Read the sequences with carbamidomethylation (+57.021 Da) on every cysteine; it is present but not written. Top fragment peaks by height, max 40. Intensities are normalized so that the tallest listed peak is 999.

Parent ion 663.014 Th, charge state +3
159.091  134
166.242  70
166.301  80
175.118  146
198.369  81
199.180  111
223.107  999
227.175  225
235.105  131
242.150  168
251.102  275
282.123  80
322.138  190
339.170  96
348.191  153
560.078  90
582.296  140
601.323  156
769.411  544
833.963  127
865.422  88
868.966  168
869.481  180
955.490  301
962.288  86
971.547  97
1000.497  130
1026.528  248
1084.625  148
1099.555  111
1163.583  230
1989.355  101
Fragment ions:
  175.118 y1 +R
  601.323 y5
  769.411 y7 +PA
  955.490 y8 +W
  1026.528 y9 +A
  1163.583 y10 +H
  582.296 y10 2+
  868.966 y15 2+
  251.102 b2 +SY
  322.138 b3 +A
  223.107 a2
  199.180 internal-LL-CO
  227.175 internal-LL
  235.105 internal-YA
  348.191 internal-AYL
  159.091 imm(W)
Top candidate: SYAYLLLHAWPAAFHAR (confidence 99%)
Theoretical neutral mass: 1986.0264 Da | Intensity explained: 71% | Backbone bonds with an ion: 8 of 16 | Protein's organism: Homo sapiens

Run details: organism=Homo sapiens. Peptides were generated by digestion with trypsin. Source instrument: Orbitrap Fusion Lumos.